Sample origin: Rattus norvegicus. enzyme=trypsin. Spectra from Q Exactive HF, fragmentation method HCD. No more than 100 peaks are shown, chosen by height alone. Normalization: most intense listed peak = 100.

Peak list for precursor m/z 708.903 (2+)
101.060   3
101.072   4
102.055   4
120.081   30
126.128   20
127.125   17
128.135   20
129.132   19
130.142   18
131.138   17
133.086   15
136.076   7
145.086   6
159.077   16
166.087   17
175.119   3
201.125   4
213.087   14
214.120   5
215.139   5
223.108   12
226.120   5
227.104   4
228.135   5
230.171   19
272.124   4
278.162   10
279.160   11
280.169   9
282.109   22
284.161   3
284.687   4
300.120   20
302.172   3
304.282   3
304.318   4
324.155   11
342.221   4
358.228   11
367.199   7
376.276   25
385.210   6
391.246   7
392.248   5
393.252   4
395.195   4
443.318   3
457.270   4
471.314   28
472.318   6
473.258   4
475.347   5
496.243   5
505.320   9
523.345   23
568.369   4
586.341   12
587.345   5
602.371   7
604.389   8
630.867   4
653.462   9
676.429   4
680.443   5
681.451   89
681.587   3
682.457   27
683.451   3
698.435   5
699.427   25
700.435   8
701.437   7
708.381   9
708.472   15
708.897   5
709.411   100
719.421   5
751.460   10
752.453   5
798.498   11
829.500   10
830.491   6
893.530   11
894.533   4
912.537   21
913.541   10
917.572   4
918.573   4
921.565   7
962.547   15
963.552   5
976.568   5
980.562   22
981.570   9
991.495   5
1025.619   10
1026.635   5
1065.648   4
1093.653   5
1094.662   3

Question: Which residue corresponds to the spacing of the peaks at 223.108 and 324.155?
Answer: Peak-to-peak difference 101.047; matches threonine (T), residue mass 101.048.

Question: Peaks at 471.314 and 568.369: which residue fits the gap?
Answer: The residue mass of proline (P) is 97.053, which matches the gap of 97.055.

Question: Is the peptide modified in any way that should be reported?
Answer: Yes, as follows: a TMT 6/10/11-plex tag on the N-terminus.

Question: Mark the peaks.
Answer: {"166.087": "y1", "223.108": "y2", "324.155": "y3", "358.228": "b1", "471.314": "b2", "568.369": "b3", "681.451": "b4", "893.530": "b6", "980.562": "b7", "1093.653": "b8", "962.547": "b7-H2O", "443.318": "a2", "1065.648": "a8", "282.109": "internal PDS-H2O", "284.161": "internal SIT-H2O", "300.120": "internal PDS", "302.172": "internal SIT", "101.072": "imm. Q", "120.081": "imm. F", "230.171": "tag ion", "126.128": "reporter", "127.125": "reporter", "128.135": "reporter", "129.132": "reporter", "130.142": "reporter", "131.138": "reporter", "472.318": "b2+i", "682.457": "b4+i", "894.533": "b6+i", "963.552": "b7-H2O+i", "981.570": "b7+i", "1094.662": "b8+i"}

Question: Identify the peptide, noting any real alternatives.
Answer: (+229.16)-QLPLPDSITGF
Chance of being right: 99%
Not ruled out: none

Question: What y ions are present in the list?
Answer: y1, y2 and y3.

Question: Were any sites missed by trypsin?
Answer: Zero.